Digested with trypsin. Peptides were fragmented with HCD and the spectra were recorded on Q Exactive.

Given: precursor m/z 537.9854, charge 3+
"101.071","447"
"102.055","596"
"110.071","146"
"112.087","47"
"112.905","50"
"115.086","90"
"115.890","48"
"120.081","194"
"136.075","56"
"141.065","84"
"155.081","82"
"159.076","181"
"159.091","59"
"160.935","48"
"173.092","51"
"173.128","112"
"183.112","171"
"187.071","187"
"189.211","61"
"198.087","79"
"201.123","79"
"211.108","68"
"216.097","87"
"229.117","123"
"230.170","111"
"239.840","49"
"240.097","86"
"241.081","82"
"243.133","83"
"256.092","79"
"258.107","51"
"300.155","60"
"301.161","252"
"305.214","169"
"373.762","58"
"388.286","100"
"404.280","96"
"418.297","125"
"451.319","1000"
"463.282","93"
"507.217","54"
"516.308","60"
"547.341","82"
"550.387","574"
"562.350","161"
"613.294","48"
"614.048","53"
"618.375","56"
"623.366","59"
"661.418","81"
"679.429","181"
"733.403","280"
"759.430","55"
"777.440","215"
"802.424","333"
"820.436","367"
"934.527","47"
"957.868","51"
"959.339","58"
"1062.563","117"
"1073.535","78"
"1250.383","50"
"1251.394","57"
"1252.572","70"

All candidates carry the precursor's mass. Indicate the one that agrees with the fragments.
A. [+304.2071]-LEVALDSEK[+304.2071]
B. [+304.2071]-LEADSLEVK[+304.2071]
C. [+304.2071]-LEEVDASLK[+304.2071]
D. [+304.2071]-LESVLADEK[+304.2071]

The answer is B. Number of matched b and y ions: 3 for A, 9 for B, 3 for C and 3 for D.

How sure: very strong, 99%
Marked peaks:
| m/z | ion |
|---|---|
| 102.055 | imm(E) |
| 305.214 | tag ion |
| 418.297 | b1+ |
| 451.319 | y1+ |
| 547.341 | b2+ |
| 550.387 | y2+ |
| 618.375 | b3+ |
| 661.418 | y3-H2O+ |
| 679.429 | y3+ |
| 733.403 | b4+ |
| 802.424 | b5-H2O+ |
| 820.436 | b5+ |
| 1062.563 | b7+ |